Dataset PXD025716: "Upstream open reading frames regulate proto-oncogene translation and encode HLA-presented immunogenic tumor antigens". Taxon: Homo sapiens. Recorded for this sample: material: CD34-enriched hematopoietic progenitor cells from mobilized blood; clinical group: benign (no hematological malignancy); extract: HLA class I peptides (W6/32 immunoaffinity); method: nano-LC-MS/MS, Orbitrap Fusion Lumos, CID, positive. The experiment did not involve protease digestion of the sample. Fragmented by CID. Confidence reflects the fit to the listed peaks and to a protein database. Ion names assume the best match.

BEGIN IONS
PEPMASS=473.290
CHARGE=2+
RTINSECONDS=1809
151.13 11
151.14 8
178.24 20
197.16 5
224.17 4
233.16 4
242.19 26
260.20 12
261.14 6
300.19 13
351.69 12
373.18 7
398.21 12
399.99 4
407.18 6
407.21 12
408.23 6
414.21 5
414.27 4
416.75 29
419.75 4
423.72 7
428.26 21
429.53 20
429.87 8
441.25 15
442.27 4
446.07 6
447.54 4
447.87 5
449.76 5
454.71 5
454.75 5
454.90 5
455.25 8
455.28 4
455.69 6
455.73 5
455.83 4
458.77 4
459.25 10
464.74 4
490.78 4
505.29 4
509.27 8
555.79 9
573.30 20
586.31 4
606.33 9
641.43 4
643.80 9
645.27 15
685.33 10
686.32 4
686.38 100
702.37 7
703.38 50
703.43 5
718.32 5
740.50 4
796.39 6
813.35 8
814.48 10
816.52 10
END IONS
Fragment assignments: {"y(2)-18": 242.19, "y(2)": 260.20, "b(3)": 373.18, "b(5)": 573.30, "b(6)": 686.38, "b(7)": 814.48}
Ranked matches:
* TRDTVLKL, probable, 90%
PTMs: none
Formula: C41H76N12O13
Calculated monoisotopic mass: 944.5655 Da
Bonds covered: 4 of 7
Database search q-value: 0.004
Species: Homo sapiens
Precursor neutral mass: 944.565 Da